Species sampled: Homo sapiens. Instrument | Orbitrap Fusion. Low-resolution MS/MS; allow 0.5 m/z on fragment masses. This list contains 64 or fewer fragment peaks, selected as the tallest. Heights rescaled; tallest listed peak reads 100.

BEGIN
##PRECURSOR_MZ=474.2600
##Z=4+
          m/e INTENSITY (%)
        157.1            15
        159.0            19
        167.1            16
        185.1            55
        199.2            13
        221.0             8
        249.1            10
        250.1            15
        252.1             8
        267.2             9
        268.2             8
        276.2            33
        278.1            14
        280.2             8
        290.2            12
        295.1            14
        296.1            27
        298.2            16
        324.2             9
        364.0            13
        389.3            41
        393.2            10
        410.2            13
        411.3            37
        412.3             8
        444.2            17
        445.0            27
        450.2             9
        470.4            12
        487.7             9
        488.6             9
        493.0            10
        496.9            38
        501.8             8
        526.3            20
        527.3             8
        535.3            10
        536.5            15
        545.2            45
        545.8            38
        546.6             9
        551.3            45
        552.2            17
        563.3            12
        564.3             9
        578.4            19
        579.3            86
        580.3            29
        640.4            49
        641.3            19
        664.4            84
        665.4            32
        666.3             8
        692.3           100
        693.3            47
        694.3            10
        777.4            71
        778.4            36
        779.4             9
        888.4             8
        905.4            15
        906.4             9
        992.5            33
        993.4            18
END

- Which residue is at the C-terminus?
  Arginine [R].

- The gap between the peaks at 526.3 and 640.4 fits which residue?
  The match is asparagine (N): gap 114.1, residue mass 114.0.

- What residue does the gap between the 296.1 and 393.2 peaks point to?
  Spacing 97.1 -> proline (P), residue mass 97.1.

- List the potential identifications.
  R(+10)EPWLLPSQHNDIIR(+10)
How sure: confident, 99%

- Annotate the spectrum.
  159.0 Imm-W; 167.1 y1-H2O+; 185.1 y1+; 278.1 b2-H2O+; 280.2 y2-H2O+; 290.2 b4++; 296.1 b2+; 298.2 y2+; 389.3 y6++; 393.2 b3+; 411.3 y3+; 412.3 y3+ isotope; 496.9 y8++; 526.3 y4+; 527.3 y4+ isotope; 545.2 y9++; 579.3 b4+; 580.3 b4+ isotope; 640.4 y5+; 641.3 y5+ isotope; 692.3 b5+; 693.3 b5+ isotope; 777.4 y6+; 778.4 y6+ isotope; 905.4 y7+; 906.4 y7+ isotope; 992.5 y8+; 993.4 y8+ isotope